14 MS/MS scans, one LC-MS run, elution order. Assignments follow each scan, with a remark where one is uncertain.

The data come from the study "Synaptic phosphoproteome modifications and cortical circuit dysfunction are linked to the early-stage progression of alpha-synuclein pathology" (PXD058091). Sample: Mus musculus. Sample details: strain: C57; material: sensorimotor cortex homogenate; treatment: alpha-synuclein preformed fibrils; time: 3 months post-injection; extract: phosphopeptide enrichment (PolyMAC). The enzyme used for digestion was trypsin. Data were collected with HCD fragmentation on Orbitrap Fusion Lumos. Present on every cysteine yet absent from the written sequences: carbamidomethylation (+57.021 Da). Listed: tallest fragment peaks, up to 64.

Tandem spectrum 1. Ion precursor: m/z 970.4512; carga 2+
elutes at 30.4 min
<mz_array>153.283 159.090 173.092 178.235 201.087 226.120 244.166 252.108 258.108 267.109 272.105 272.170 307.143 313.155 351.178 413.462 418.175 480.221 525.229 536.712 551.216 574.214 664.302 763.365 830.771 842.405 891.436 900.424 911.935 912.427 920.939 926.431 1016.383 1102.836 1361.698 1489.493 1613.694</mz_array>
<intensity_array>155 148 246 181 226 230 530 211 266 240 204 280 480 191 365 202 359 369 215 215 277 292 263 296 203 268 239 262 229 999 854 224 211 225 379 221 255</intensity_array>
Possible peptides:
1. VNHEPEPASGASPGAT[Phospho]IPK at M+1 (30%)
2. VNHEPEPASGAS[Phospho]PGATIPK at M+1 (20%)
3. VNHEPEPAS[Phospho]GASPGATIPK at M+1 (5%)
The fragments leave the site open.
Interpreted peaks, assuming the first: 244.166 y2, 351.178 b3, 480.221 b4, 763.365 y7, 1361.698 y15-H3PO4

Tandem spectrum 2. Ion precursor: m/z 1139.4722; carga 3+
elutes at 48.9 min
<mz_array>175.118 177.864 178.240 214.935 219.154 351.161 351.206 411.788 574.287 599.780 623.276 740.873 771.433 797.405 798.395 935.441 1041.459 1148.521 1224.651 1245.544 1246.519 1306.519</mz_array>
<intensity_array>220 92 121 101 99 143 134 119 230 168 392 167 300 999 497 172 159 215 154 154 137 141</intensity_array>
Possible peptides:
1. MDNEDKQETQSPTMSPLAS[Phospho]PPSS[Phospho]PPHYQR at M+1 (35%)
2. MDNEDKQETQSPTMS[Phospho]PLASPPSS[Phospho]PPHYQR at M+1 (15%)
The fragments leave the site open.
Interpreted peaks, assuming the first: 175.118 y1, 574.287 y10-H3PO4++, 623.276 y10++, 797.405 y6, 1245.544 y10, 1306.519 b11

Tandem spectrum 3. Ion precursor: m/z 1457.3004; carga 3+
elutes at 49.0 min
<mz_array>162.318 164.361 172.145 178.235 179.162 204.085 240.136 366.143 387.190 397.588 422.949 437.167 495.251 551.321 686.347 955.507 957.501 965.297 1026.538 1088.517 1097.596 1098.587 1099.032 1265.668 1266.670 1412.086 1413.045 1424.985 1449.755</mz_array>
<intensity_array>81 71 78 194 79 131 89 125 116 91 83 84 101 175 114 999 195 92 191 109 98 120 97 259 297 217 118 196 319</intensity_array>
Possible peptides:
1. VKLDDDS[Phospho]EEDEESRECQESTSSVANPSPAAAPPSVAVEEK at M+1 (15%)
2. VKLDDDSEEDEESRECQESTSS[Phospho]VANPSPAAAPPSVAVEEK at M+1 (10%)
3. VKLDDDSEEDEESRECQESTS[Phospho]SVANPSPAAAPPSVAVEEK at M+1 (10%)
4. VKLDDDSEEDEESRECQES[Phospho]TSSVANPSPAAAPPSVAVEEK at M+1 (10%)
The fragments leave the site open.
Interpreted peaks, assuming the first: 240.136 int PAA, 387.190 y3-H2O, 495.251 int PSPAAA, 551.321 int PPSVAV, 686.347 b6, 955.507 y9, 1026.538 y10, 1097.596 y11, 1265.668 y13, 1266.670 y13 M+1, 1449.755 y15

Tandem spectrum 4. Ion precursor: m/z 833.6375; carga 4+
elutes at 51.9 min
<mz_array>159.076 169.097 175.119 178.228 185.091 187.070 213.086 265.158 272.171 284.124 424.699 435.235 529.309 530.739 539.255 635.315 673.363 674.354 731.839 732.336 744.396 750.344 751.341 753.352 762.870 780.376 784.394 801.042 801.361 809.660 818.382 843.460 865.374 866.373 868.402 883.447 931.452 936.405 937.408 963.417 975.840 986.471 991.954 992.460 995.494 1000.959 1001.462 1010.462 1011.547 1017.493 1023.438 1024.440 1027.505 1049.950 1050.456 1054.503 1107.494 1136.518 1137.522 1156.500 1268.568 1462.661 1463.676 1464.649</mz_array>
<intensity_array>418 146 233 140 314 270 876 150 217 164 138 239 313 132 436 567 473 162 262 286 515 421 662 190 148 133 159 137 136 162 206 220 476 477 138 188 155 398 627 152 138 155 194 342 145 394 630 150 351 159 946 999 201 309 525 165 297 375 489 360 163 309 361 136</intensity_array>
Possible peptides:
1. T[Phospho]S[Phospho]INSLRSEHTNGAALHPDASPAVAGSPAVSR at M+1 (20%)
2. T[Phospho]SINS[Phospho]LRSEHTNGAALHPDASPAVAGSPAVSR at M+1 (15%)
3. T[Phospho]SINSLRS[Phospho]EHTNGAALHPDASPAVAGSPAVSR at M+1 (15%)
4. TS[Phospho]INS[Phospho]LRSEHTNGAALHPDASPAVAGSPAVSR at M+1 (10%)
The fragments leave the site open.
Interpreted peaks, assuming the first: 175.119 y1, 265.158 y5++, 529.309 y5, 673.363 y7, 744.396 y8, 801.361 b15-H3PO4++, 843.460 y9, 1011.547 y11, 1050.456 b9-H3PO4

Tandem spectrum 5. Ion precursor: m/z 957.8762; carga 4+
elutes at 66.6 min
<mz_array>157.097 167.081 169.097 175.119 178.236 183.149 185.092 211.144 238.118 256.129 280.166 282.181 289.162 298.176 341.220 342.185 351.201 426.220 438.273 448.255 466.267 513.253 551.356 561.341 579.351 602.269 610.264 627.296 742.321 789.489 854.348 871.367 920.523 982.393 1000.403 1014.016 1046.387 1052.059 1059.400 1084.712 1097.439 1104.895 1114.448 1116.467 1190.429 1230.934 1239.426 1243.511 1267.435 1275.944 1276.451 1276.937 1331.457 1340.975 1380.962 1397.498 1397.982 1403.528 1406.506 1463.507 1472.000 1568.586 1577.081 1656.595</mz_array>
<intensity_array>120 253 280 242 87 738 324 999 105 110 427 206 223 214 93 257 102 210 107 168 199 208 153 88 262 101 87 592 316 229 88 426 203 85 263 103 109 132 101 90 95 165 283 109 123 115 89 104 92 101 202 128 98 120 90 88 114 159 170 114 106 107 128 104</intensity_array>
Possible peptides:
1. LPAPSLPLMMEGNGN[Deamidated]GHEHCS[Phospho]DCENEEDNSHNR (80%)
2. LPAPSLPLMMEGN[Deamidated]GNGHEHCS[Phospho]DCENEEDNSHNR (10%)
Protein: Glycylpeptide N-tetradecanoyltransferase 1 (Nmt1, O70310) | Organism: Mus musculus
Interpreted peaks, assuming the first: 157.097 int PS-CO, 167.081 int PS-H2O, 169.097 int PA, 175.119 y1, 183.149 a2, 185.092 int PS, 211.144 b2, 238.118 int APS-H2O, 256.129 int APS, 280.166 int PSL-H2O, 282.181 b3, 289.162 y2, 298.176 int PSL, 342.185 int PLM, 426.220 y3, 438.273 a5, 448.255 b5-H2O, 466.267 b5, 513.253 y4, 551.356 a6, 561.341 b6-H2O, 579.351 b6, 602.269 int PLMME, 610.264 y5-NH3, 627.296 y5, 742.321 y6, 789.489 b8, 854.348 y7-NH3, 871.367 y7, 920.523 b9, 982.393 y8-H2O, 1000.403 y8, 1014.016 y25+++, 1097.439 y9-NH3, 1114.448 y9, 1190.429 y20-H3PO4++, 1239.426 y20++, 1243.511 y10, 1275.944 y22-H3PO4++, 1276.451 y22-H3PO4++ M+1, 1380.962 y23-NH3++, 1403.528 y11

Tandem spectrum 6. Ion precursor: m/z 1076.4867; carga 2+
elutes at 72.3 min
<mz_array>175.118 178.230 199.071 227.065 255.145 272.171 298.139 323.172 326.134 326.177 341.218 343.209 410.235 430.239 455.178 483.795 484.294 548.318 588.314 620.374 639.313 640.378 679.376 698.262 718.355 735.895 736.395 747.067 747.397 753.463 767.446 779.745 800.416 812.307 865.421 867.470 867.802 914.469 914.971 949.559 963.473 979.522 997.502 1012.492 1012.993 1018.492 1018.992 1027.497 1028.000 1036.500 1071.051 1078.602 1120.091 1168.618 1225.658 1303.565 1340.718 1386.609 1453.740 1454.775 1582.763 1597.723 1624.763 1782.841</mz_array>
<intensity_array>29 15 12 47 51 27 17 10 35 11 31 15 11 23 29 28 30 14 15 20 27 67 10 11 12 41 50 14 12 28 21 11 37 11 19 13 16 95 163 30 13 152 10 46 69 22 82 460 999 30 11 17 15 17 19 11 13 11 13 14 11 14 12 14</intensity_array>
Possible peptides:
1. GPEPDTIIGYS[Phospho]GEDLPSAPR at M+1 (30%)
2. GPEPDT[Phospho]IIGYSGEDLPSAPR at M+1 (10%)
3. GPEPDTIIGY[Phospho]SGEDLPSAPR at M+1 (10%)
The fragments leave the site open.
Interpreted peaks, assuming the first: 175.118 y1, 255.145 y2-NH3, 272.171 y2, 326.177 y3-NH3, 343.209 y3, 430.239 y4, 640.378 y6

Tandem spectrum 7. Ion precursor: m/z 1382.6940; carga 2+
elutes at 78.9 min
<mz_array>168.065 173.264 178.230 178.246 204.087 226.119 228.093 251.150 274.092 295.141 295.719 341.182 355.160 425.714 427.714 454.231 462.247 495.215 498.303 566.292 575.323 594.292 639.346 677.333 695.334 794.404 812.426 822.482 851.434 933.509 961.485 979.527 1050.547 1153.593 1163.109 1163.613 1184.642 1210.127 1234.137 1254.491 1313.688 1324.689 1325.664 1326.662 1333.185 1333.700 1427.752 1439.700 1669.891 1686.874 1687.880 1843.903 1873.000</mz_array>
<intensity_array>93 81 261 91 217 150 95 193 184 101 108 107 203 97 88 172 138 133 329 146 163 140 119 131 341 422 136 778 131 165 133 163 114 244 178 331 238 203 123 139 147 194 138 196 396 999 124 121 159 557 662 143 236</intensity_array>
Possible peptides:
1. LSAS[Phospho]PQEVGKPYLESFQPNLHITK at M+1 (75%)
2. LS[Phospho]ASPQEVGKPYLESFQPNLHITK at M+1 (15%)
The fragments leave the site open.
Protein: Reticulon-4 (Rtn4, Q99P72) | Organism: Mus musculus
Interpreted peaks, assuming the first: 226.119 int PQ, 251.150 int LH, 341.182 b4-H3PO4, 355.160 int PQE, 454.231 int PQEV, 462.247 int PNLH, 498.303 y4, 566.292 b6-H3PO4, 639.346 int PQEVGK, 695.334 b7-H3PO4, 794.404 b8-H3PO4, 822.482 y7, 851.434 b9-H3PO4, 933.509 y8-NH3, 979.527 b10-H3PO4, 1050.547 y18++, 1163.109 y20++, 1163.613 y20++ M+1, 1184.642 y10, 1313.688 y11, 1325.664 y23++, 1333.185 precursor-H3PO4++, 1669.891 y14-NH3, 1686.874 y14, 1687.880 y14 M+1, 1843.903 b17-H3PO4

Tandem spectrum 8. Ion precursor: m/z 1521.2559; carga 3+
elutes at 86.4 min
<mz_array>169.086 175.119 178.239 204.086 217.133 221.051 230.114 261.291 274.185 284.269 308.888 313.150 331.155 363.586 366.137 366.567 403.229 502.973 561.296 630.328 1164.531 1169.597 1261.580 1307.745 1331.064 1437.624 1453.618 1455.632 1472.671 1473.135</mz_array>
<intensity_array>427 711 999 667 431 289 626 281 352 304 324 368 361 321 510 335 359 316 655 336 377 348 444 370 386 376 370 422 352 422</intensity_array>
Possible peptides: no reliable match

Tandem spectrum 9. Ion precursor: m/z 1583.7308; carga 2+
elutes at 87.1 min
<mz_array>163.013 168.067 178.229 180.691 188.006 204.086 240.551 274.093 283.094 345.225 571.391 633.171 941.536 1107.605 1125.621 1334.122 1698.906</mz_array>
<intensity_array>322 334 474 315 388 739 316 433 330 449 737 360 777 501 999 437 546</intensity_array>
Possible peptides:
1. DTSSNDINGGVEPTPSTVST[Phospho]PSPSADLLGLR at M+2 (20%)
2. DTSSNDINGGVEPTPSTVS[Phospho]TPSPSADLLGLR at M+2 (15%)
3. DT[Phospho]SSNDIN[Deamidated]GGVEPTPSTVSTPSPSADLLGLR at M+1 (5%)
Interpreted peaks, assuming the first: 345.225 y3, 571.391 y5, 941.536 y9, 1107.605 y11-H2O, 1125.621 y11

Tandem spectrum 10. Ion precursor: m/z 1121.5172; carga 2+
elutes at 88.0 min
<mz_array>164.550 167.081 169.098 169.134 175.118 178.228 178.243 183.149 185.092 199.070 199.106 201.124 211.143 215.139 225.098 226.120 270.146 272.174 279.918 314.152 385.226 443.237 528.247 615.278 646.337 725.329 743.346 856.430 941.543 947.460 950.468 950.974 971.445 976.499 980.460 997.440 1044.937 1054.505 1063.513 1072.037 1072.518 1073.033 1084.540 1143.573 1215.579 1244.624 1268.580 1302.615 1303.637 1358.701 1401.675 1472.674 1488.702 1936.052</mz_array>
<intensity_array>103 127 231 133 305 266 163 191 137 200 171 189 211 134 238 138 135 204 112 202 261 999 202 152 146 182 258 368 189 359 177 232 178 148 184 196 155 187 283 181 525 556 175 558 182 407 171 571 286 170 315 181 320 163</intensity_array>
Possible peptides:
1. MLS[Phospho]VN[Deamidated]KSVSMLDLQGDGPGGR (90%)
Elemental formula: C89H153N26O35PS2 | Share of listed intensity explained: 42% | Protein: Ras/Rap GTPase-activating protein SynGAP (Syngap1, F6SEU4) | Organism: Mus musculus
Interpreted peaks: 175.118 y1, 314.152 b3-H3PO4, 443.237 y5, 528.247 b5-H3PO4, 615.278 y7, 725.329 y8-H2O, 743.346 y8, 856.430 y9, 950.468 y19-H3PO4++, 950.974 y19-H3PO4++ M+1, 971.445 y10, 997.440 b19-NH3++, 1072.518 precursor-H3PO4++, 1084.540 y11, 1215.579 y12, 1302.615 y13, 1401.675 y14, 1488.702 y15

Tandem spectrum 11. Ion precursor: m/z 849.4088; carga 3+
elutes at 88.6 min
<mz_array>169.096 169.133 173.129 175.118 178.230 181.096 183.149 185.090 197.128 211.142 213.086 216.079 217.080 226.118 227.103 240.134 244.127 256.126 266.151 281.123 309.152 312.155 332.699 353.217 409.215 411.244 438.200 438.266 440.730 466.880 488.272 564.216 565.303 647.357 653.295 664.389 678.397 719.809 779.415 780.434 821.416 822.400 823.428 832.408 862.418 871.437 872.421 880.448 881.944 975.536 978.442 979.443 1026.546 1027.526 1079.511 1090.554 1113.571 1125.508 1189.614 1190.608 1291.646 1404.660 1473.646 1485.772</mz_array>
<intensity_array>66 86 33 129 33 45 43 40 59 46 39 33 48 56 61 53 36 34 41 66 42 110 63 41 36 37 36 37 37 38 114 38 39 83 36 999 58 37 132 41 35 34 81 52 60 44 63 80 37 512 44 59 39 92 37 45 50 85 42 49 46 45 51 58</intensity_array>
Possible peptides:
1. S[Phospho]PNKGVLSDFMTDVPVDPGVVHR (98%)
Elemental formula: C108H173N30O37PS | Share of listed intensity explained: 65% | Protein: Tumor protein D54 (Tpd52l2, Q9CYZ2) | Organism: Mus musculus | Termini: one end was not made by the enzyme
Interpreted peaks: 169.133 int VP-CO, 175.118 y1, 185.090 int DP-CO, 197.128 int VP, 213.086 int DP, 217.080 int TD, 281.123 b3-H3PO4, 312.155 int DVP, 332.699 y6++, 353.217 int PGVV, 409.215 b4-H3PO4, 411.244 y3, 440.730 b9-H3PO4++, 488.272 y9++, 564.216 b5, 565.303 b6-H3PO4, 647.357 y6-NH3, 664.389 y6, 678.397 b7-H3PO4, 779.415 y7, 880.448 b9-H3PO4, 975.536 y9, 978.442 b9, 1027.526 b10-H3PO4, 1125.508 b10, 1189.614 y11, 1190.608 y11 M+1

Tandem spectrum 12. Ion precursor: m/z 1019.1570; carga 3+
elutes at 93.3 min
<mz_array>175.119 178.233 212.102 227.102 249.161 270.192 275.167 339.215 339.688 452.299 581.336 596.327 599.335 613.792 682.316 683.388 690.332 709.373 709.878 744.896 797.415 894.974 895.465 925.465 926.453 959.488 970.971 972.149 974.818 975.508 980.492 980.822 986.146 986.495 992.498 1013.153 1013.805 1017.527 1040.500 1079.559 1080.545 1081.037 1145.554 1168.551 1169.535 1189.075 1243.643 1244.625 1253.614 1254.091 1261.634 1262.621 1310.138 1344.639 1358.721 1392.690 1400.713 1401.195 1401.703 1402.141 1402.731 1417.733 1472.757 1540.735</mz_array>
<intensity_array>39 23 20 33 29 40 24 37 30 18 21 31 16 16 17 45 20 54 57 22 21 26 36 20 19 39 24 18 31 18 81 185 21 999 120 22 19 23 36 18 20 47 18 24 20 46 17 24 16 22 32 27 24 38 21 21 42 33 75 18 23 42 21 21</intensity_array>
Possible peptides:
1. RLSLES[Phospho]EGAN[Deamidated]EGATAAPELSALEEAFRR (80%)
2. RLS[Phospho]LESEGANEGATAAPELSALEEAFRR at M+1 (5%)
Protein: Tubulin polymerization-promoting protein (Tppp, Q7TQD2) | Organism: Mus musculus
Interpreted peaks, assuming the first: 175.119 y1, 227.102 int PE, 270.192 b2, 275.167 y4++, 339.215 b3-H2O, 339.688 y5++, 452.299 b4-H2O, 581.336 b5-H2O, 596.327 y10++, 613.792 b12-H3PO4++, 709.373 y12++, 709.878 y12++ M+1, 744.896 y13++, 797.415 b7-H3PO4, 894.974 y17++, 925.465 b9-H3PO4, 959.488 y18++, 986.495 precursor-H3PO4+++, 1013.153 precursor-H2O+++, 1040.500 b10-H3PO4, 1081.037 y21++, 1145.554 y22++, 1169.535 b11-H3PO4, 1344.639 y26-H3PO4++, 1400.713 y12-NH3, 1401.195 y27-H3PO4++, 1401.703 y27-H3PO4++ M+1, 1417.733 y12, 1540.735 b16-H3PO4

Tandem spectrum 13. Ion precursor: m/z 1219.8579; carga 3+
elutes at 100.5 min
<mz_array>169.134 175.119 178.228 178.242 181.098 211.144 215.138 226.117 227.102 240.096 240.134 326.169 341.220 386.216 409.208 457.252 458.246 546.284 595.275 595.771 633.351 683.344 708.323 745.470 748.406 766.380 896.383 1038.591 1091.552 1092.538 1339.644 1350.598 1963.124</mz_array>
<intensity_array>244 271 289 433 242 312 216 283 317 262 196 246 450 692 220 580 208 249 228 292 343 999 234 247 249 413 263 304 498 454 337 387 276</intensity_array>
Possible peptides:
1. LTYS[Phospho]QETCENLQEMLGELFTPVET[Phospho]PEAPNR at M+1 (35%)
2. LTYSQETCENLQEMLGELFT[Phospho]PVET[Phospho]PEAPNR at M+1 (20%)
3. LTYSQET[Phospho]CENLQEMLGELFTPVET[Phospho]PEAPNR at M+1 (15%)
4. LTY[Phospho]SQETCENLQEMLGELFTPVET[Phospho]PEAPNR at M+1 (15%)
The fragments leave the site open.
Protein: Syntaxin-binding protein 5 (Stxbp5, Q8K400) | Organism: Mus musculus
Interpreted peaks, assuming the first: 175.119 y1, 215.138 b2, 326.169 int PVE, 386.216 y3, 457.252 y4, 546.284 y10-H3PO4++, 595.275 y10++, 595.771 y10++ M+1, 683.344 y6, 766.380 y7-H3PO4, 1091.552 y10-H3PO4, 1339.644 y12-H3PO4

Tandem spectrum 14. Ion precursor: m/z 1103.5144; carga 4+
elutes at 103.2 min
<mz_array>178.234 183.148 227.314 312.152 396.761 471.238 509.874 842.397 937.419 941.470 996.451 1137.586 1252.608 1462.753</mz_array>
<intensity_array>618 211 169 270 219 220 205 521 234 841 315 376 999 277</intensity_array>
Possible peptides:
1. RGQEELEVPVDPLPSSPAQEALDLLFSCDSTEEASSS[Phospho]LAR at M+1 (10%)
2. RGQEELEVPVDPLPSSPAQEALDLLFSCDSTEEAS[Phospho]SSLAR at M+1 (10%)
3. RGQEELEVPVDPLPSSPAQEALDLLFSCDSTEEASS[Phospho]SLAR at M+1 (10%)
4. RGQEELEVPVDPLPSS[Phospho]PAQEALDLLFSCDSTEEASSSLAR at M+1 (10%)
The fragments leave the site open.
Interpreted peaks, assuming the first: 312.152 int PVD, 471.238 b4, 842.397 b7, 941.470 b8, 1137.586 b10, 1252.608 b11, 1462.753 b13